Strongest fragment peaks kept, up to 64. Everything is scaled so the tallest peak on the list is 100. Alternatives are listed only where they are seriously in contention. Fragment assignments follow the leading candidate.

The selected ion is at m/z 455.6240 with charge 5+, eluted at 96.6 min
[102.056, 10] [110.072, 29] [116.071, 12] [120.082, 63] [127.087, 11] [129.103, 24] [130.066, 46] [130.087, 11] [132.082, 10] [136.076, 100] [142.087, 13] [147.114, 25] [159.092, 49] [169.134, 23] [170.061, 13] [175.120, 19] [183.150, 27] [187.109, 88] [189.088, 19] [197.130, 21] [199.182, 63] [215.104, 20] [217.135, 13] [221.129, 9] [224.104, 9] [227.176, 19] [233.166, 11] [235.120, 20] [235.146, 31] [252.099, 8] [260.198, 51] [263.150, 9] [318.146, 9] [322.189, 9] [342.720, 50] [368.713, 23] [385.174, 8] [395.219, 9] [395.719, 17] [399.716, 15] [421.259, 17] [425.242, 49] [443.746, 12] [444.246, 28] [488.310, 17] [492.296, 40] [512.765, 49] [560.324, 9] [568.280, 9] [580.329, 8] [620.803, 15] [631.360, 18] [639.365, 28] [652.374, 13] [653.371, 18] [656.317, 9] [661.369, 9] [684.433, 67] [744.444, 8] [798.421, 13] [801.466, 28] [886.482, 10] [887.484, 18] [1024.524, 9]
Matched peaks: 147.11 is y1 +K, 661.37 is y5, 221.13 is y5 3+, 798.42 is y6 +H, 399.72 is y6 2+, 1024.52 is y8 +PE, 512.77 is y8 2+, 620.80 is y10 2+ +SE, 656.32 is y11 2+ +A, 215.10 is b2 +DV, 129.10 is y1-H2O, 130.09 is y1-NH3, 568.28 is y9-H2O 2+, 385.17 is b4-H2O, 187.11 is a2, 102.06 is imm E, 110.07 is imm H, 120.08 is imm F, 159.09 is imm W
Sequence: DVSTFLNWASEPEHDDRKK (prob. 0.90)
Chemical formula: C99H148N28O34
Mass error: +5.4 ppm
Share of listed intensity explained: 31%
Backbone bonds with an ion: 7 of 18
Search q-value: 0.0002
Species: Candida albicans
Precursor neutral mass: 2273.084 Da

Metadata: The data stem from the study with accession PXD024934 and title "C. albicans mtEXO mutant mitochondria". Taxon: Candida albicans. Recorded for this sample: material: isolated mitochondria; extract: FASP trypsin digest. Digested with trypsin. Note that the data were acquired on LTQ Orbitrap Elite with HCD fragmentation.